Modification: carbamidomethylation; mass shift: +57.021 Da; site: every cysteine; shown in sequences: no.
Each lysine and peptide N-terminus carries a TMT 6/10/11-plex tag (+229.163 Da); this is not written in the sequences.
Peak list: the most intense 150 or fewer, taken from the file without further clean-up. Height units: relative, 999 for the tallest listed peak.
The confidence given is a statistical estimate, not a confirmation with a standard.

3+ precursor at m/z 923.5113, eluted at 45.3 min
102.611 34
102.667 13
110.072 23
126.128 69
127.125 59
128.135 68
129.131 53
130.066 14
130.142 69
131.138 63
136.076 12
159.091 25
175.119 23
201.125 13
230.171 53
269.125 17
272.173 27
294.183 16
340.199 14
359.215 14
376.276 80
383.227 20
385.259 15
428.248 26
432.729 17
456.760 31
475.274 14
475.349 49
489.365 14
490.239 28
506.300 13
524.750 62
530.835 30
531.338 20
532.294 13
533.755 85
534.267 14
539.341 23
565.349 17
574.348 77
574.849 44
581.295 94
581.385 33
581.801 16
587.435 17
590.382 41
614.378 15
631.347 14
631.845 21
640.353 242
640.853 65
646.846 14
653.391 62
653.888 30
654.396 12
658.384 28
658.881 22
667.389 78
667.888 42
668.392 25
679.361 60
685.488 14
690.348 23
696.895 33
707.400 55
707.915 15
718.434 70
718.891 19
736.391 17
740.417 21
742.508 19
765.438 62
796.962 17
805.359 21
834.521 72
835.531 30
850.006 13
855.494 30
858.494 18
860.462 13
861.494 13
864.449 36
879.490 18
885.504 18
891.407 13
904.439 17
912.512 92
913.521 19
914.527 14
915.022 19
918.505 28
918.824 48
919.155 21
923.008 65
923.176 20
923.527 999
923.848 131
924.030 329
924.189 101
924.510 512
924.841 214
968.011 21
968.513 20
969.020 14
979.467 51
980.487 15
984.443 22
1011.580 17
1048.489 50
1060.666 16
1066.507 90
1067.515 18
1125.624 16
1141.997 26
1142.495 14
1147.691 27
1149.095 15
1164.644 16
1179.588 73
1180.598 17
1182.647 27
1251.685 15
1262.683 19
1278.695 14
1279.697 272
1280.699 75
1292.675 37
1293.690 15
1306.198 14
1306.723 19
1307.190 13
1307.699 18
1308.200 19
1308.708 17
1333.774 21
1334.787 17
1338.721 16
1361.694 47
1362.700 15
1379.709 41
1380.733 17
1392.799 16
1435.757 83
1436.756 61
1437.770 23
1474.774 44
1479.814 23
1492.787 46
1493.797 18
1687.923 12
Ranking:
1) NKPYVSWPSSGGSEPGVPVPLR: highly likely, 90%
Modified residues: only the fixed ones
Calculated mass: 2767.5063 Da
Precursor mass error: +2.1 ppm
Bonds covered: 10 of 21
Species: Rattus norvegicus
Neutral mass: 2767.512 Da
Order not shown by the fragments: N1-V5, G11-E14, P15-V17, P18-V19, P20-L21
Peak identities: 126.128 (reporter ion), 127.125 (reporter ion), 128.135 (reporter ion), 129.131 (reporter ion), 130.142 (reporter ion), 131.138 (reporter ion), 136.076 (Imm-Y), 159.091 (Imm-W), 175.119 (y1), 230.171 (whole tag), 385.259 (y3), 530.835 (b5²⁺), 531.338 (b5²⁺+i), 565.349 (b6-H2O²⁺), 574.348 (b6²⁺), 574.849 (b6²⁺+i), 581.385 (y5), 658.384 (b7-H2O²⁺), 658.881 (b7-H2O²⁺+i), 667.389 (b7²⁺), 667.888 (b7²⁺+i), 668.392 (b7²⁺+2i), 707.400 (b8-NH3²⁺), 834.521 (y8), 835.531 (y8+i), 968.011 (b14²⁺), 968.513 (b14²⁺+i), 969.020 (b14²⁺+2i), 1060.666 (b5), 1147.691 (b6), 1164.644 (y12), 1251.685 (y13), 1333.774 (b7), 1334.787 (b7+i), 1338.721 (y14), 1435.757 (y15), 1436.756 (y15+i), 1437.770 (y15+2i)

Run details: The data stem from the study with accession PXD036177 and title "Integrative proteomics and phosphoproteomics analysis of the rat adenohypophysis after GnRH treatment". Material from Rattus norvegicus was analysed. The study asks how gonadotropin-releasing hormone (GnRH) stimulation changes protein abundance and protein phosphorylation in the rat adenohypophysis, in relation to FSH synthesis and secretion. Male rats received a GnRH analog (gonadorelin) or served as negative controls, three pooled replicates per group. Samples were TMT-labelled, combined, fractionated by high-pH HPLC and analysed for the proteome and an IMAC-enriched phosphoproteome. Experimental condition: material: adenohypophysis; multiplexed conditions: negative control and GnRH (gonadorelin) treated. The peptides result from digestion with trypsin. Acquisition: HCD on Q Exactive HF.